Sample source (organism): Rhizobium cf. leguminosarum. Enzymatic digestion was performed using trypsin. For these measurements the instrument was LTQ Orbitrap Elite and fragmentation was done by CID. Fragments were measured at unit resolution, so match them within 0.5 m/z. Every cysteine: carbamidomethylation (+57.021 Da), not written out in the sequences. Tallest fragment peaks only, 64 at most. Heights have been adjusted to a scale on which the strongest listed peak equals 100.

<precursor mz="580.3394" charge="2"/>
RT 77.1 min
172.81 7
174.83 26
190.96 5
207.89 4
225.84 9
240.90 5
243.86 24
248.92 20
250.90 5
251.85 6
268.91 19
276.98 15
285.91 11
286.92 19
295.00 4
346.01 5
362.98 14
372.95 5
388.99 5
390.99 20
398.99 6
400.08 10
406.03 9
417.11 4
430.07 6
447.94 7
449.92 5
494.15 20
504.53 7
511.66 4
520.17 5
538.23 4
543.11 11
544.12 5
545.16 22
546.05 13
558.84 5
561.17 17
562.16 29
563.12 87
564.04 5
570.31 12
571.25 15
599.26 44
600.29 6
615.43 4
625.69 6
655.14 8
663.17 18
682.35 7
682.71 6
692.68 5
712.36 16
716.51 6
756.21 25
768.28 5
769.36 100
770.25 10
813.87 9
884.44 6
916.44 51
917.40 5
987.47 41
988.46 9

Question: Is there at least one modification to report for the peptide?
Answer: No, there is none to report.

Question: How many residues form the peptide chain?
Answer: Residues: 11.

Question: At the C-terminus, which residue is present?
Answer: The residue is lysine (K).

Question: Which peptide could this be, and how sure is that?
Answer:
1) TAAFGLPLIEK (0.99)

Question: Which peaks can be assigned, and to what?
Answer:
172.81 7 [?]
174.83 26 [?]
190.96 5 [?]
207.89 4 [?]
225.84 9 [?]
240.90 5 [?]
243.86 24 [?]
248.92 20 [?]
250.90 5 [?]
251.85 6 [?]
268.91 19 [?]
276.98 15 [?]
285.91 11 [?]
286.92 19 [?]
295.00 4 [?]
346.01 5 [?]
362.98 14 [?]
372.95 5 [?]
388.99 5 [y3]
390.99 20 [b4]
398.99 6 [?]
400.08 10 [?]
406.03 9 [?]
417.11 4 [?]
430.07 6 [b5-H2O]
447.94 7 [?]
449.92 5 [?]
494.15 20 [y9++]
504.53 7 [?]
511.66 4 [?]
520.17 5 [?]
538.23 4 [?]
543.11 11 [b6-H2O]
544.12 5 [b6-H2O isotope]
545.16 22 [?]
546.05 13 [?]
558.84 5 [?]
561.17 17 [b6]
562.16 29 [?]
563.12 87 [?]
564.04 5 [?]
570.31 12 [?]
571.25 15 [parent-H2O++]
599.26 44 [y5]
600.29 6 [y5 isotope]
615.43 4 [?]
625.69 6 [?]
655.14 8 [?]
663.17 18 [?]
682.35 7 [?]
682.71 6 [?]
692.68 5 [?]
712.36 16 [y6]
716.51 6 [?]
756.21 25 [?]
768.28 5 [?]
769.36 100 [y7]
770.25 10 [y7 isotope]
813.87 9 [?]
884.44 6 [b9]
916.44 51 [y8]
917.40 5 [y8 isotope]
987.47 41 [y9]
988.46 9 [y9 isotope]

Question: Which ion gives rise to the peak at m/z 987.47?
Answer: Ion: y9. m/z: 987.47. Corresponds to the last 9 residues (AFGLPLIEK), charge 1+.

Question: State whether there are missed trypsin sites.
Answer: No, none.

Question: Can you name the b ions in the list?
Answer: b4, b6 and b9.

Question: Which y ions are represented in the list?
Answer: y3, y5, y6, y7, y8 and y9.